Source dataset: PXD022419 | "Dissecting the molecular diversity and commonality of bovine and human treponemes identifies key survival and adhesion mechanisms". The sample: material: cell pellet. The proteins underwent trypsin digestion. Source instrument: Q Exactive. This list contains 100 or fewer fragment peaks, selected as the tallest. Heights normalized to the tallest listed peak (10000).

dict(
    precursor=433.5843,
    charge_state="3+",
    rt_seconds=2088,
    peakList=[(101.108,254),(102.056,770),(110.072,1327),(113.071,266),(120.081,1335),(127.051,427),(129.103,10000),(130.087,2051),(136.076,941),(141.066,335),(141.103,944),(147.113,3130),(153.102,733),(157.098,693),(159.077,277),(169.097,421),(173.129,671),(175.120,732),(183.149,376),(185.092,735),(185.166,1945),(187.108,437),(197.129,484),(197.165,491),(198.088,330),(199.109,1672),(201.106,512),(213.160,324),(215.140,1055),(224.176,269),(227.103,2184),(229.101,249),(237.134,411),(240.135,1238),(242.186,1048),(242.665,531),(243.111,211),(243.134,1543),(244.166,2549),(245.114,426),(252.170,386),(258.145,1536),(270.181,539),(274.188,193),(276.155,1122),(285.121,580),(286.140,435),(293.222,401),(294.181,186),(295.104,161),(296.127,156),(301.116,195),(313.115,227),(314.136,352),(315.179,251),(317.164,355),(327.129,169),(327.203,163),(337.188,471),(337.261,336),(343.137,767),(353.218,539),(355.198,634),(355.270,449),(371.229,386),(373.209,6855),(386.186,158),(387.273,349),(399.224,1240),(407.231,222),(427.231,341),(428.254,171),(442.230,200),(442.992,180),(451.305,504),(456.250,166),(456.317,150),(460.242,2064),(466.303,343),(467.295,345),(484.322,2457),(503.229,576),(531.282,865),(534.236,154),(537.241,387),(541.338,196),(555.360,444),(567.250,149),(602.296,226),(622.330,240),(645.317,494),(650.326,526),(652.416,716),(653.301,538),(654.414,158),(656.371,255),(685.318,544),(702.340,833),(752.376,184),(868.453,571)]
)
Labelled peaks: 147.11 y1, 276.16 y2, 373.21 y3, 187.11 y3++, 460.24 y4, 531.28 y5, 645.32 y6, 702.34 y7, 242.19 b2, 355.27 b3, 484.32 b4, 654.41 b6, 129.10 y1-H2O, 130.09 y1-NH3, 258.15 y2-H2O, 355.20 y3-H2O, 442.23 y4-H2O, 685.32 y7-NH3, 224.18 b2-H2O, 337.26 b3-H2O, 466.30 b4-H2O, 467.30 b4-NH3, 456.32 a4, 243.11 int. GNA, 296.13 int. SPE-H2O, 314.14 int. SPE, 353.22 int. KIE-H2O, 371.23 int. KIE, 101.11 imm K, 102.06 imm E
Rank 1: LKIEIGNASPEK
Match probability: 0.99
Modified residues: none; Chemical formula: C57H99N15O19; Error: +5.3 ppm; Backbone bonds with an ion: 10 of 11; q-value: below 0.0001; From protein: Cell shape-determining protein MreB (mreB, A0A0B7GWY9); Location: 211-222